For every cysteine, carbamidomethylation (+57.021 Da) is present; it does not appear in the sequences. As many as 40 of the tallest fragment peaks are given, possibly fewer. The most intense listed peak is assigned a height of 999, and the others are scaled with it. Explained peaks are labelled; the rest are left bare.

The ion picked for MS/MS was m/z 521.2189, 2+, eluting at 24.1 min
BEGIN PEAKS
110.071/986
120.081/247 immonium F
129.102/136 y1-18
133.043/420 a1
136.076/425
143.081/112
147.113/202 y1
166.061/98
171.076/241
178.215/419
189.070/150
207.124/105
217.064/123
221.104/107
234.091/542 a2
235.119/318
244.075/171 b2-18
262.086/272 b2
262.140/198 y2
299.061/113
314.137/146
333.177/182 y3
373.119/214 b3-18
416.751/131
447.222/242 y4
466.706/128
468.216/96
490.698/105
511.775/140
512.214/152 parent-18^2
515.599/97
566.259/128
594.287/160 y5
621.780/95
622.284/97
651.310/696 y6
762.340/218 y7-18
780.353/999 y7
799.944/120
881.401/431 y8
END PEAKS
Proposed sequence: CTEGFNADK
Probability correct: 0.99
Mods: only the fixed ones
Formula: C42H64N12O17S
Error: -0.1 ppm
Bond coverage: 8 of 8
Source protein: Vitronectin (EGK_08321, G7NGJ1)

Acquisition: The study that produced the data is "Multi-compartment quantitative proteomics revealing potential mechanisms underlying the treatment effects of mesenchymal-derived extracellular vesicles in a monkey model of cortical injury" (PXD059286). Sample organism: Macaca mulatta. Conditions of this sample: material: depleted plasma; health: cortical injury of primary motor cortex; time: 14 days after injury (before second infusion). Digested with trypsin. Fragmentation by HCD; spectra measured on Orbitrap Fusion Lumos.